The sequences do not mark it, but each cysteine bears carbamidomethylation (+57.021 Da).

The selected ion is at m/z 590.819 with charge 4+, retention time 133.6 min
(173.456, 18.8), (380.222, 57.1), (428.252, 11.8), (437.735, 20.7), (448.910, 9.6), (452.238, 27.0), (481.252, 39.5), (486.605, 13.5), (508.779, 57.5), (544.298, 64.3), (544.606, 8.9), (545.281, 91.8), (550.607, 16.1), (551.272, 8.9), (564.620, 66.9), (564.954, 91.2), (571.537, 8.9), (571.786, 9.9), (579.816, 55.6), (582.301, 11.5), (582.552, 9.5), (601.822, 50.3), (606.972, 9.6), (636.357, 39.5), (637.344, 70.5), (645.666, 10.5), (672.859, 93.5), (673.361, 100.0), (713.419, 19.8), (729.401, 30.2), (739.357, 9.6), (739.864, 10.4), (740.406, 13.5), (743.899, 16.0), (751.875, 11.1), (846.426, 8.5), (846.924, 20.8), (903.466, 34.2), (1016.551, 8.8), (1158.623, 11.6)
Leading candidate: no reliable match
Precursor neutral mass: 2359.247 Da

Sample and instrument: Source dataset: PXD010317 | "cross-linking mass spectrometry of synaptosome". Organism(s): Mus musculus. Sample conditions: run type: fraction series; strain: C57BL/6; material: hippocampus; extract: synaptosome fraction; treatment: DSSO cross-linking; fraction: SCX fraction 19. Digestion of the proteins employed trypsin. The mass spectrometer used was LTQ Orbitrap Elite, with CID as the fragmentation method.